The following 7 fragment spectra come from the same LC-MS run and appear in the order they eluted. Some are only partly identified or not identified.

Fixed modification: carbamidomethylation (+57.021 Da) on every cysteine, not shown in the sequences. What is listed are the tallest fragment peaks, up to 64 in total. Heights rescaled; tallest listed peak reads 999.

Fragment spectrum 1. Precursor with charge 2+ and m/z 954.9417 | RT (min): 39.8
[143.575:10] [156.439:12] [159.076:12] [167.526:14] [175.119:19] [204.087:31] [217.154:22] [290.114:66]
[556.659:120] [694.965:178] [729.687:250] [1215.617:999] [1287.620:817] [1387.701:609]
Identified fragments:
mz,ion
175.119,y1 +R
1215.617,y11
1387.701,y13 +TA
159.076,b2 +SA
290.114,b3 +M
Top candidate: SAMMTTADSLDNTQGPIR [probable, 90%]
Intensity explained: 54%
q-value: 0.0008
Measured neutral mass: 1907.869 Da

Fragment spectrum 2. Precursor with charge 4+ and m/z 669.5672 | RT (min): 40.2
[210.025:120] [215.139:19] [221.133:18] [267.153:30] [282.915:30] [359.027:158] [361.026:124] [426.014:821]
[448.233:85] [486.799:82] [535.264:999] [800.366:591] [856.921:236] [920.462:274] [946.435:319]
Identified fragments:
mz,ion
448.233,y3 +LCR
535.264,y4 +S
920.462,y8
800.366,y14^2+
Top candidate: TPPTGFSTSSIGQNHDQTNGLSLCR [possible, 60%]
Measured neutral mass: 2674.240 Da

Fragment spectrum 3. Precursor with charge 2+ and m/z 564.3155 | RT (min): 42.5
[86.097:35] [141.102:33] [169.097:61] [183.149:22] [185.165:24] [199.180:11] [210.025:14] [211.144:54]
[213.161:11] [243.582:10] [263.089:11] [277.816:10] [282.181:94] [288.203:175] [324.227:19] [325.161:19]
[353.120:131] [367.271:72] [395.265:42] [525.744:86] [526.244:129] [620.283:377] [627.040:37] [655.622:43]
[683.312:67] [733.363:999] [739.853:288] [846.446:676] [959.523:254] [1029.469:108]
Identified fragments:
mz,ion
288.203,y2 +LR
620.283,y5 +GCD
733.363,y6 +I
846.446,y7 +I
959.523,y8 +L
169.097,b2 +AP
282.181,b3 +L
395.265,b4 +I
141.102,a2
367.271,a4
183.149,internal-PL-CO
211.144,internal-PL
324.227,internal-PLI
86.097,imm(L/I)
Top candidate: APLIIGCDLR [confident, 99%]
Intensity explained: 74%
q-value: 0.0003
Measured neutral mass: 1126.616 Da

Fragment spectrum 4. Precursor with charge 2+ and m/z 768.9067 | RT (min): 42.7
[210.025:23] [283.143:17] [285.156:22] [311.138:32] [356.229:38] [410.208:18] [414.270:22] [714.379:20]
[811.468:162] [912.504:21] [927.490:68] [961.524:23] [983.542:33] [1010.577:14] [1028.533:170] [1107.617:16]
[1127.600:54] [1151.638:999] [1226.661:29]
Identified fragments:
mz,ion
414.270,y4
714.379,y7 +EGN
927.490,y10 +GGV
1028.533,y11 +T
1127.600,y12 +V
1226.661,y13 +V
311.138,b2 +YF
410.208,b3 +V
283.143,a2
Top candidate: YFVVTGGVEGNPGLK [probable, 90%]
Intensity explained: 24%
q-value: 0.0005
Measured neutral mass: 1535.799 Da

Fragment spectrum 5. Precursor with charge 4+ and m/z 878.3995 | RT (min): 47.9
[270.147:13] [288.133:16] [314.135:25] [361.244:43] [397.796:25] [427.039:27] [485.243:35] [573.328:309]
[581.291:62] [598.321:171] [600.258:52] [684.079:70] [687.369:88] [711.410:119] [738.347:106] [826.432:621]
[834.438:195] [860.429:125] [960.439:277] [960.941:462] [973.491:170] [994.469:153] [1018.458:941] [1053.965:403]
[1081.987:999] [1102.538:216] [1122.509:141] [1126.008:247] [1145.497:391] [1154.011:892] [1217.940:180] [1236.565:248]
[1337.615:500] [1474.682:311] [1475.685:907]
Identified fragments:
mz,ion
361.244,y3 +TIK
573.328,y5 +PD
687.369,y6 +N
834.438,y7 +F
994.469,y8 +C
1122.509,y10 +GA
1236.565,y11 +N
1337.615,y12 +T
1474.682,y13 +H
960.439,y17^2+
1081.987,y20^2+ +GAD
1154.011,y22^2+ +GS
598.321,b5
711.410,b6 +I
826.432,b7 +D
973.491,b8 +F
1145.497,y22-NH3^2+
581.291,b5-NH3
314.135,internal-PDT
960.941,y17^2+ isotope
Top candidate: ILQENIDFACGSGADCTAIHTNGACFNPDTIK [confident, 99%]
Intensity explained: 65%
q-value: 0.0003
Measured neutral mass: 3509.569 Da

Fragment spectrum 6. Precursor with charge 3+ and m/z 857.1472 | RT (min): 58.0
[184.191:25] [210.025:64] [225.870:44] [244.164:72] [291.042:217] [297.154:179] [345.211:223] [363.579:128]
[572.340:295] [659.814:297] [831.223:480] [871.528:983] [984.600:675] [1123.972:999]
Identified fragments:
mz,ion
244.164,y2 +PK
345.211,y3 +T
572.340,y6 +GIG
871.528,y9 +VTV
984.600,y10 +I
297.154,internal-PAQ
Top candidate: TTLPAQPGIALSTGNYIVTVGIGTPK [possible, 60%]
Measured neutral mass: 2568.420 Da

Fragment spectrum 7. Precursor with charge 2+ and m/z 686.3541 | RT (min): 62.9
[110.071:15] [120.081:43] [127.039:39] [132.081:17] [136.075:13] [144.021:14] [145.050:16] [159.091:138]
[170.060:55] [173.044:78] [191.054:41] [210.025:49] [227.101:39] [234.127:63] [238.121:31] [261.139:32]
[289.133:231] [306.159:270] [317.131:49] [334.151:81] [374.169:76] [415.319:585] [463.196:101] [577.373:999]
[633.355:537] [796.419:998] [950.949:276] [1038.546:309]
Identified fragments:
mz,ion
633.355,y5
796.419,y6 +Y
1038.546,y8 +EI
334.151,b2 +WF
463.196,b3 +E
306.159,a2
227.101,internal-PE
374.169,internal-PEF
120.081,imm(F)
136.075,imm(Y)
159.091,imm(W)
Top candidate: WFEIYPEFLK [probable, 90%]
Intensity explained: 50%
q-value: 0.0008
Measured neutral mass: 1370.694 Da

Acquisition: The enzyme used for digestion was trypsin. Instrument of acquisition: Q Exactive.